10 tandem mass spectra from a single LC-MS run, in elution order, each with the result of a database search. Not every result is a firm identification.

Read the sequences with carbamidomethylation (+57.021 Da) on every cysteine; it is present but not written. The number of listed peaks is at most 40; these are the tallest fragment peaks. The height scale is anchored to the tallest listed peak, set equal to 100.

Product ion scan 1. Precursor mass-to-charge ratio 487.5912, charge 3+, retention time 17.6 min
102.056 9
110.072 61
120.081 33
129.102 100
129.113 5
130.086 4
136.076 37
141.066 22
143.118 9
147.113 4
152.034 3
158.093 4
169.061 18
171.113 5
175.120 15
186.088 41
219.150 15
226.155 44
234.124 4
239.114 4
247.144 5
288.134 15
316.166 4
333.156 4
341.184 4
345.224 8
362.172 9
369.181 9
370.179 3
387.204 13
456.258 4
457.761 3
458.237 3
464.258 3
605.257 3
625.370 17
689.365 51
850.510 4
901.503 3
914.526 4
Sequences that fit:
  ANFVDPKPQAM[Oxidation]VK, very high, 99%
Theoretical neutral mass: 1459.7493 Da; Precursor mass error: +1.7 ppm; Explained intensity: 49%; Order not fixed by the main ion series: A1-N2, V4-D5, P6-K7, P8-Q9, A10-V12
Fragment assignments:
120.081: Imm-F
129.102: y1-18
130.086: y1-17
147.113: y1
158.093: a2
169.061: b2-17
186.088: b2
333.156: b3
341.184: internal DPK
362.172: internal FVD
457.761: y8^2
464.258: y4
625.370: y6-64
689.365: y6
850.510: y8-64

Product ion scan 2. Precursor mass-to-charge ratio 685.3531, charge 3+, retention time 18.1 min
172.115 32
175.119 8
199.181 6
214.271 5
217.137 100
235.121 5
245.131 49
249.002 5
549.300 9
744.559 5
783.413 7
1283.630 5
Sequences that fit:
  MLIEAGRPSTGSAPHSSVTR, high, 90%
Theoretical neutral mass: 2053.0375 Da; Precursor mass error: -0.0 ppm; Explained intensity: 76%; Order not fixed by the main ion series: M1-L2, I3-R7, P8-A13, P14-H15, S16-T19
Fragment assignments:
175.119: y1
217.137: a2
245.131: b2
549.300: y5
783.413: y7
1283.630: y13

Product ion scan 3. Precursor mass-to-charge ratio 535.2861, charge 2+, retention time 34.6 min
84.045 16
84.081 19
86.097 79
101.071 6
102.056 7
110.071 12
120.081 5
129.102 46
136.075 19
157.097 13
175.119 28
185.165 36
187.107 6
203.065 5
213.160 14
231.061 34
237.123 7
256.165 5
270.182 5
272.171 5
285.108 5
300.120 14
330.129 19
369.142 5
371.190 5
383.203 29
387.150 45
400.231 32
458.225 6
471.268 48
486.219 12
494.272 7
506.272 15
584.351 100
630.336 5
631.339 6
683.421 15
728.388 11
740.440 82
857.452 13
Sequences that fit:
  DDVGVIAPGAR, moderate, 75%
  DDVGVLAPGAR, very low, 25%
Fragment assignments (top candidate):
86.097: Imm-L/I
129.102: internal VG-28
157.097: internal VG
175.119: y1
185.165: internal VI-28
203.065: a2
213.160: internal VI
231.061: b2
256.165: internal VGV
270.182: internal GVI
330.129: b3
369.142: b4-18
371.190: internal DVGV
383.203: y4-17
387.150: b4
400.231: y4
458.225: a5
471.268: y5
486.219: b5
584.351: y6
683.421: y7
740.440: y8

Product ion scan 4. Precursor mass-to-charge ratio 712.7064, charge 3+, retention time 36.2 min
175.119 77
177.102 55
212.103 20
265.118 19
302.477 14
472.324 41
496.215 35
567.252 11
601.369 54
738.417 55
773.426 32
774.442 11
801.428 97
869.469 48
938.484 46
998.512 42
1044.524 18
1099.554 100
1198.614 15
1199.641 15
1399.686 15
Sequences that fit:
  EYVRPGVHVTEMHEALLR, very high, 99%
Theoretical neutral mass: 2135.0946 Da; Precursor mass error: +1.3 ppm; Explained intensity: 76%; Order not fixed by the main ion series: E1-V7, A15-L17
Fragment assignments:
175.119: y1
265.118: a2
472.324: y4
601.369: y5
738.417: y6
773.426: a7
801.428: b7
869.469: y7
938.484: b8
998.512: y8
1099.554: y9
1198.614: y10

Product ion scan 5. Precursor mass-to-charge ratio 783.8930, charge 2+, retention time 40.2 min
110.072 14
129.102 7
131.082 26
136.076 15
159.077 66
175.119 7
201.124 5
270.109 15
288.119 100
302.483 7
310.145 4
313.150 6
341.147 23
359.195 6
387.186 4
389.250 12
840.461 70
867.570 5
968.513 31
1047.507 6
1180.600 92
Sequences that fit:
  SAEVPDGAPAPADTLR, high, 90%
Theoretical neutral mass: 1565.7686 Da; Precursor mass error: +1.8 ppm; Explained intensity: 87%; Order not fixed by the main ion series: S1-A2, P5-D6, G7-A8, P9-D13, T14-L15
Fragment assignments:
131.082: a2
159.077: b2
175.119: y1
270.109: b3-18
288.119: b3
341.147: internal PDGA
359.195: a4
387.186: b4
389.250: y3
840.461: y8
968.513: y10
1180.600: y12

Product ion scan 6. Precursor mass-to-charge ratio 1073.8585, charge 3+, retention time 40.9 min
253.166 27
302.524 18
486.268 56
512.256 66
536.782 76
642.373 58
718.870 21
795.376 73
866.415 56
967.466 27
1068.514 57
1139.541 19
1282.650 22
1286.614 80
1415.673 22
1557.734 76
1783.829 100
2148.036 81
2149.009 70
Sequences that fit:
  IRSERPAFDLNHPEAAEFATTAPGEREAH, high, 90%
Theoretical neutral mass: 3218.5493 Da; Precursor mass error: +1.3 ppm; Explained intensity: 91%; Order not fixed by the main ion series: I1-E4, P6-D9, L10-H12, P13-E14, P23-E25, R26-H29
Fragment assignments:
253.166: b2-17
486.268: b4
512.256: y4
536.782: b9^2
642.373: b5
718.870: b12^2
795.376: y7
866.415: y8
967.466: y9
1068.514: y10
1139.541: y11
1282.650: b11-17
1286.614: y12
1415.673: y13
1557.734: y15
1783.829: y17
2148.036: y20

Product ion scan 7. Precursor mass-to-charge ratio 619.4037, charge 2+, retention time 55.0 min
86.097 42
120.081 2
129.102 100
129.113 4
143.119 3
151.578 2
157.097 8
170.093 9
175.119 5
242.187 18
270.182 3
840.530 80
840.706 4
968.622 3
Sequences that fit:
  GVLKPLIQLTR, moderate, 75%
  GVLKPLLQLTR, very low, 15%
Fragment assignments (top candidate):
86.097: Imm-L/I
129.102: a2
129.113: Imm-R
157.097: b2
175.119: y1
242.187: a3
270.182: b3
840.530: y7
968.622: y8

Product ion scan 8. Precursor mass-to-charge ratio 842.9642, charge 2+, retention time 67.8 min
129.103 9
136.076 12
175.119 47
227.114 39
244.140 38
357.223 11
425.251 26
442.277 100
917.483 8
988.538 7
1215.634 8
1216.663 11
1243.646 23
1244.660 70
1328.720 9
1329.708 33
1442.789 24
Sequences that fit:
  SRIPMIAFTPEPGIR, high, 90%
Theoretical neutral mass: 1683.9130 Da; Precursor mass error: +0.5 ppm; Explained intensity: 62%; Order not fixed by the main ion series: S1-R2, P4-E11, P12-I14
Fragment assignments:
175.119: y1
227.114: b2-17
244.140: b2
357.223: b3
425.251: y4-17
442.277: y4
1243.646: b11
1328.720: y12

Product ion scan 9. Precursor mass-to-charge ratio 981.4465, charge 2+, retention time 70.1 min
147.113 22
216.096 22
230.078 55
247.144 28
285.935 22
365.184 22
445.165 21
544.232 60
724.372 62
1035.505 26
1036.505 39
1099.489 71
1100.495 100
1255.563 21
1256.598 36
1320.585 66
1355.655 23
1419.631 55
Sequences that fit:
  TNDNVVGYPMM[Oxidation]PVYMSK, low, 45%
  TNDNVVGYPM[Oxidation]MPVYMSK, low, 45%
Fragment assignments (top candidate):
147.113: y1
216.096: b2
365.184: y3
445.165: b4
544.232: b5
724.372: y6
1099.489: y9

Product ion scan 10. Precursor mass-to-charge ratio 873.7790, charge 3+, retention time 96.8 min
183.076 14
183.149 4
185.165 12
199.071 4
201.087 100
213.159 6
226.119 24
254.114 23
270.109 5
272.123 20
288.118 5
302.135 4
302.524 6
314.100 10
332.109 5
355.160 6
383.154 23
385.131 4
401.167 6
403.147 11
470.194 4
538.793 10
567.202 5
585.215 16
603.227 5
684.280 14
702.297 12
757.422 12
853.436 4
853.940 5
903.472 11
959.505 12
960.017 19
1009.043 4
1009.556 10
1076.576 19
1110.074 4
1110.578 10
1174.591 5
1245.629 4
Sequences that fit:
  EAAESDVIVMAAAVADYRPVAVSER, high, 90%
Theoretical neutral mass: 2618.3010 Da; Precursor mass error: +5.4 ppm; Explained intensity: 80%; Order not fixed by the main ion series: S5-D6, I8-V9, M10-D16, Y17-R18, P19-R25
Fragment assignments:
183.076: b2-18
185.165: internal VI-28
201.087: b2
213.159: internal VI
254.114: b3-18
270.109: internal AES-18
272.123: b3
288.118: internal AES
302.135: internal SDV
314.100: internal ESD-18
332.109: internal ESD
383.154: b4-18
401.167: b4
403.147: internal AESD
470.194: b5-18
538.793: y9^2
585.215: b6-18
603.227: b6
684.280: b7-18
702.297: b7
757.422: y7
853.436: y16^2
853.940: y16^2 iso1
959.505: y18^2
1009.043: y19^2
1076.576: y9
1110.074: y21^2
1110.578: y21^2 iso1
1174.591: y22^2
1245.629: y24^2

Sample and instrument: This one is from Microbacterium sp. The study examines the proteome of Microbacterium sp. HG3 exposed to 10 µM uranyl nitrate compared with unexposed control cultures. Samples were taken 30 min, 4 h and 24 h after exposure, and spectra were searched against a protein database derived from the strain's complete genome. Sample details: strain: HG3. Digestion was done with trypsin. Instrument of acquisition: Q Exactive HF.